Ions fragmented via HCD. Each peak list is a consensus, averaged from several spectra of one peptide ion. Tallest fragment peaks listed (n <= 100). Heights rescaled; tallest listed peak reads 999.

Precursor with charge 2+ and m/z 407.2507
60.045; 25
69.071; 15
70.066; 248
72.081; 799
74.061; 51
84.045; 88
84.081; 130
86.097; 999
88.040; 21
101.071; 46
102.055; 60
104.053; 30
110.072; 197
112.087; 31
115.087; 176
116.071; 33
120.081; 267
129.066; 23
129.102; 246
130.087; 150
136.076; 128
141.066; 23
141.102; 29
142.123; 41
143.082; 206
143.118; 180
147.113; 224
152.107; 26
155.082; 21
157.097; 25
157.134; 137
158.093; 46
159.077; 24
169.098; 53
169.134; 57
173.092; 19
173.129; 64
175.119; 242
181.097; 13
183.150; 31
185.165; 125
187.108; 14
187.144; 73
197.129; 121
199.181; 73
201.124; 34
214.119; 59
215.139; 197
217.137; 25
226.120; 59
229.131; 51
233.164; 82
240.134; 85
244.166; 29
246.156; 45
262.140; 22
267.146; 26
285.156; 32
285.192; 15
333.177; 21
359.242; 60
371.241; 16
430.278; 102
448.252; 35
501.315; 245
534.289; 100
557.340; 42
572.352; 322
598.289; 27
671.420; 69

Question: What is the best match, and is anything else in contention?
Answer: AAVAAAIAR
ID confidence: firm

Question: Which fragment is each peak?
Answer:
175.119	y1
246.156	y2
359.242	y3
430.278	y4
501.315	y5
572.352	y6
671.420	y7
143.082	b2
158.093	y1-NH3
229.131	y2-NH3
115.087	a2
214.119	internal AAA
72.081	imm(V)
86.097	imm(L/I)
112.087	imm(R-NH3)